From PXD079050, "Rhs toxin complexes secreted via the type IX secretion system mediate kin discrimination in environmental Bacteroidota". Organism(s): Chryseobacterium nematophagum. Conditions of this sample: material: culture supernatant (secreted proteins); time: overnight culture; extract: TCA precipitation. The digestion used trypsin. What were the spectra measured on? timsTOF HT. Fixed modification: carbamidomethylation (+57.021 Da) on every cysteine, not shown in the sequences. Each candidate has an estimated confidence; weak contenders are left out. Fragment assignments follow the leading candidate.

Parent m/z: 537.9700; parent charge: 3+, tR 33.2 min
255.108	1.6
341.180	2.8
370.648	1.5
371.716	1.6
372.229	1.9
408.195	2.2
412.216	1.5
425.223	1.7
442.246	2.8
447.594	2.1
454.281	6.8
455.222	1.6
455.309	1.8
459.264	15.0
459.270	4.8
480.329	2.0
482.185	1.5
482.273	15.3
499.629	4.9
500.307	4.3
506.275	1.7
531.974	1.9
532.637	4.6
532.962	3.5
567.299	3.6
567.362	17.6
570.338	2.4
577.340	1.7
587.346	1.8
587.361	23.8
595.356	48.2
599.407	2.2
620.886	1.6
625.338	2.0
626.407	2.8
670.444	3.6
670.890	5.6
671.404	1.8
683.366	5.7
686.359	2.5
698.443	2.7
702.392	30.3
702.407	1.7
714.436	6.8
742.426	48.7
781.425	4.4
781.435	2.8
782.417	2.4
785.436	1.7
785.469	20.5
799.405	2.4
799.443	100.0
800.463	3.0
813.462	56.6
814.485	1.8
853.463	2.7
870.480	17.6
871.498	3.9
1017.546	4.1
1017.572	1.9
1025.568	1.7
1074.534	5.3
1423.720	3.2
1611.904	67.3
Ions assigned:
255.108  b2-NH3
341.180  int PDK
371.716  b6 2+
442.246  y4-NH3
447.594  y12 3+
454.281  a4
455.222  int PDKN
459.270  y4
480.329  int RPII
482.273  b4
499.629  y13 3+
567.362  a5
570.338  y5-NH3
577.340  b5-H2O
587.361  y5
595.356  b5
625.338  b11-H2O 2+
670.890  y12 2+
702.392  y6
714.436  a6
742.426  b6
781.435  y7-H2O
782.417  y7-NH3
785.469  a7
799.443  y7
813.462  b7
870.480  y8
1017.546  y9
1611.904  p
Hits: {"DRPIIFAPDKNLGR": "99%"}
PTMs: none
Chemical formula: C72H118N22O20
Monoisotopic mass: 1610.8893 Da
Error: -0.7 ppm
Intensity explained: 83%
Bond coverage: 9 of 13
Source protein: Quinolinate synthase (nadA, A0A3M7L5C0)
Taxon: Chryseobacterium nematophagum
Observed mass: 1610.888 Da
Order taken from the database: P3-I4, N11-R14